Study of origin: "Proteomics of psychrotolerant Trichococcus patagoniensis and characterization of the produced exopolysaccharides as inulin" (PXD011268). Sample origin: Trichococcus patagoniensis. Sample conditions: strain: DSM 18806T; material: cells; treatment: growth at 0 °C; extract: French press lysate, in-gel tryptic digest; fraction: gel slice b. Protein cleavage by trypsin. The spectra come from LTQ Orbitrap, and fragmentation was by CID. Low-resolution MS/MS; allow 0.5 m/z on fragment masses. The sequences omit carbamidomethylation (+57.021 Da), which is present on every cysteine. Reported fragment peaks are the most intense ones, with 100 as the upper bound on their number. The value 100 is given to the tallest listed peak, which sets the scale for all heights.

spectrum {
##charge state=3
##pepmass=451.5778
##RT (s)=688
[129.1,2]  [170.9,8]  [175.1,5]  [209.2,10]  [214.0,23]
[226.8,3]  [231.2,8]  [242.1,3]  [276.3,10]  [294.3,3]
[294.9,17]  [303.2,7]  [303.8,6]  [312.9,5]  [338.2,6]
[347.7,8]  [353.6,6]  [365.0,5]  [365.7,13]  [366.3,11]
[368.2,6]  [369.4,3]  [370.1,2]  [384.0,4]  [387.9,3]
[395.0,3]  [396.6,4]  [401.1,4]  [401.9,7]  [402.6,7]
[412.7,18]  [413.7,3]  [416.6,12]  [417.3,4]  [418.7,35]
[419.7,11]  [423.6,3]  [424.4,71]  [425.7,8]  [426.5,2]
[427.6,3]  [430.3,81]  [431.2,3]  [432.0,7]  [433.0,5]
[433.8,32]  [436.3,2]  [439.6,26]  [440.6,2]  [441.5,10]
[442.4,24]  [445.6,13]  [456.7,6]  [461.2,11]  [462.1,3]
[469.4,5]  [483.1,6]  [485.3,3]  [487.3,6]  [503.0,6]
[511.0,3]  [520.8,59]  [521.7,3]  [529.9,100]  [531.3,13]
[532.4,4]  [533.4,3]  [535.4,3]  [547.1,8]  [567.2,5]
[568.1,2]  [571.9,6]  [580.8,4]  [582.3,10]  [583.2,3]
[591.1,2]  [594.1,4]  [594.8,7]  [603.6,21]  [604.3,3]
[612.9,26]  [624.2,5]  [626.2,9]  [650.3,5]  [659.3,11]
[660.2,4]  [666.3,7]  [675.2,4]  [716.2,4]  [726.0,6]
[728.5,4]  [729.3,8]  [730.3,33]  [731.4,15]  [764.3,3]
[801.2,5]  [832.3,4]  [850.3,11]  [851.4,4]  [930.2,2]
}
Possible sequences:
1. FM[+15.9949]HAPEHVKIK: near certain
Formula: C62H97N17O15S; Intensity explained: 29%; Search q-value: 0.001; From protein: DEAD-box ATP-dependent RNA helicase CshA (cshA, A0A2T5IF61); Taxon: Trichococcus patagoniensis; Neutral mass: 1351.712 Da; Residues the ladder does not order: P5-E6, V8-K9, I10-K11
Peak assignments:
209.2	y5+++
425.7	y7++
433.8	b7++
445.6	prec-H2O+++
461.2	y8++
487.3	y4
520.8	y9-H2O++
529.9	y9++
547.1	b9++
582.3	b5-H2O
583.2	b5-H2O M+1
603.6	y10++
729.3	b6
850.3	y7
851.4	y7 M+1